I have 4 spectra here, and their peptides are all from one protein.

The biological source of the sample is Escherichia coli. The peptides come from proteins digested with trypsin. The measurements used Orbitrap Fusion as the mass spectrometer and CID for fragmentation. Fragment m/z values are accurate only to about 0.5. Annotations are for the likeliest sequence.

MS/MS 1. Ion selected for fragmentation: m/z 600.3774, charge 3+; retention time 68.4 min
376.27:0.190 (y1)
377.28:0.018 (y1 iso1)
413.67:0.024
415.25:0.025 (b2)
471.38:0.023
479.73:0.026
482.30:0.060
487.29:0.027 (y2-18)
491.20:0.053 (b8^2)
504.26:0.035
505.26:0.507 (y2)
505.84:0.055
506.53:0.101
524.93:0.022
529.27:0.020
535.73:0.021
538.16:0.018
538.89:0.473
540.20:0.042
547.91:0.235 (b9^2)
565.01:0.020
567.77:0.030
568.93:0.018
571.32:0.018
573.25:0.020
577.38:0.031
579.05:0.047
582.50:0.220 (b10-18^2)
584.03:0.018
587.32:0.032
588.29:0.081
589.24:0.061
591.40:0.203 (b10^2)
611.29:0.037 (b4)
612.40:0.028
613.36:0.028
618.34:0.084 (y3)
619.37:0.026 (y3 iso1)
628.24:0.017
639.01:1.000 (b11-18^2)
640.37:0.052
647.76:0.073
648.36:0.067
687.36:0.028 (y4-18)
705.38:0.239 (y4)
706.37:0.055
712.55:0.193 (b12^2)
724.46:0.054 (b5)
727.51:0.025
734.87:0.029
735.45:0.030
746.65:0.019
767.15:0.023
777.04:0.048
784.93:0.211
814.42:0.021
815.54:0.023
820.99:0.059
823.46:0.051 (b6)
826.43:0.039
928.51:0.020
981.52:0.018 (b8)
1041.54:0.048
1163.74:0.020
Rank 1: [TMT6plex]-GQPVLVGTISIEK[TMT6plex]
Est. probability: 0.99
Competing matches: none in contention

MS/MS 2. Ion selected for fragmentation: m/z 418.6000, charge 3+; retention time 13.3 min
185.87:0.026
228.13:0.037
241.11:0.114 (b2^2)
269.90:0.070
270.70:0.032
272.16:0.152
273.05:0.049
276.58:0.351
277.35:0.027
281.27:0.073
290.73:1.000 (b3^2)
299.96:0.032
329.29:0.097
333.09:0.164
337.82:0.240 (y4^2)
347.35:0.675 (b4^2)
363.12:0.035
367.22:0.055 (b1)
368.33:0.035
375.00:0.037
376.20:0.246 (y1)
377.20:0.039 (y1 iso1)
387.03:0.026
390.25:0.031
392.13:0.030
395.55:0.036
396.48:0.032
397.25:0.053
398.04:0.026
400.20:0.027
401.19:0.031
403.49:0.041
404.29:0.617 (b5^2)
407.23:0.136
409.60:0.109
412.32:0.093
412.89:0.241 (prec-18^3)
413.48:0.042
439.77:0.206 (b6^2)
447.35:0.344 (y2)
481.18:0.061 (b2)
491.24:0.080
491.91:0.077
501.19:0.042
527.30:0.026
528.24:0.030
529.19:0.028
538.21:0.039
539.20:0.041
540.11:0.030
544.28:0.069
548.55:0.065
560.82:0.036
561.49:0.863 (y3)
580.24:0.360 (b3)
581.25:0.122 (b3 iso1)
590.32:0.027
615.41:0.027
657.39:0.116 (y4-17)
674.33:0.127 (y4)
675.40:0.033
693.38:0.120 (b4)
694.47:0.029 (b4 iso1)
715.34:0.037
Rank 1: [TMT6plex]-HNVLNAK[TMT6plex]
Est. probability: 0.99
Competing matches: none in contention

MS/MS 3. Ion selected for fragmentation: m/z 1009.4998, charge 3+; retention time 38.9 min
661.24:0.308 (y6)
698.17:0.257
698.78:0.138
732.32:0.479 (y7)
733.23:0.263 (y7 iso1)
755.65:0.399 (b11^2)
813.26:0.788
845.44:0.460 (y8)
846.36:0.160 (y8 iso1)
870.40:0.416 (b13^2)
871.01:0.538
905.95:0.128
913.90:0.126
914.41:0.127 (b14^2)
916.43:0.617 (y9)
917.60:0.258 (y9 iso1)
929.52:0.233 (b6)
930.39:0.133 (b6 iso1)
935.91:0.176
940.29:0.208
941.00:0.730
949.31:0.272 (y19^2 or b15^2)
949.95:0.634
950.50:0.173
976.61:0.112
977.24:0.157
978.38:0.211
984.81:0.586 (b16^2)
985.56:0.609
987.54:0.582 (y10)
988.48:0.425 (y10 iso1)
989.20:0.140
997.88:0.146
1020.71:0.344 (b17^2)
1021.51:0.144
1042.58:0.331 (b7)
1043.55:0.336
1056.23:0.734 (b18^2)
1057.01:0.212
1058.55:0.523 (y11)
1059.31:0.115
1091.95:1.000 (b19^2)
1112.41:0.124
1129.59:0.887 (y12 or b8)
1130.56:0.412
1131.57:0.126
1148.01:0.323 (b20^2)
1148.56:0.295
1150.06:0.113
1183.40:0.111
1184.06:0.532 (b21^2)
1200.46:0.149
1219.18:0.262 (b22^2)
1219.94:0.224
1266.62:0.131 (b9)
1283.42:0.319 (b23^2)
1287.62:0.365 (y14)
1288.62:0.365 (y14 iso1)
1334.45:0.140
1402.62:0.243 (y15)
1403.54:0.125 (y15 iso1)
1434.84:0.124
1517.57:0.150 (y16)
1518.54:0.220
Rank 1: [TMT6plex]-LAQMQQLSHQDDDSAAAAALAAQTGER
Est. probability: 0.99
Competing matches: none in contention

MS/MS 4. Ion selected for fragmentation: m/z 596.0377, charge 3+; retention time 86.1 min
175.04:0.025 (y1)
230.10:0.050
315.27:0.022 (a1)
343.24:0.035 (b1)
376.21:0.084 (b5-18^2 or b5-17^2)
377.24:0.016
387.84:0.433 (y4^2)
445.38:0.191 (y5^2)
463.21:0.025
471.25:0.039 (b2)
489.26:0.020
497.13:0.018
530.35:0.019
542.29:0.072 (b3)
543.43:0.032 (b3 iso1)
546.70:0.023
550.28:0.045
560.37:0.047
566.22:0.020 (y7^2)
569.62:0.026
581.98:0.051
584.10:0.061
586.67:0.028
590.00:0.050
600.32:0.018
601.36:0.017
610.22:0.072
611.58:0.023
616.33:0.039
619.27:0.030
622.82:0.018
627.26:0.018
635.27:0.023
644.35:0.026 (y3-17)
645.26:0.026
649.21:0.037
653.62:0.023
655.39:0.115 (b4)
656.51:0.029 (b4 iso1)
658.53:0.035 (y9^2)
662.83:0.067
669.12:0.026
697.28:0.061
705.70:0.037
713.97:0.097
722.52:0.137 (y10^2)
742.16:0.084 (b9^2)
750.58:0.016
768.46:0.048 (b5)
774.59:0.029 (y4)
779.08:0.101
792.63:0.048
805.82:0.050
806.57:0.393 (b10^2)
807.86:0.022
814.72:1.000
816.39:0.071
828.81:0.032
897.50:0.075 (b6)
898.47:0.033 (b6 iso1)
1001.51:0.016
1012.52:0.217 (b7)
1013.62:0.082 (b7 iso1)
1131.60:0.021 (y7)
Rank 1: [TMT6plex]-IQAIIEDIK[TMT6plex]ER
Est. probability: 0.99
Competing matches: none in contention

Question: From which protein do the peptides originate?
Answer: Protein translocase subunit SecA (secA, Q8X996).

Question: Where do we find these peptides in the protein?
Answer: IQAIIEDIKER (435-445), GQPVLVGTISIEK (449-461), HNVLNAK (476-482), LAQMQQLSHQDDDSAAAAALAAQTGER (851-877).

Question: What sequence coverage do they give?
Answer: Together they cover 58 out of 901 residues (6%).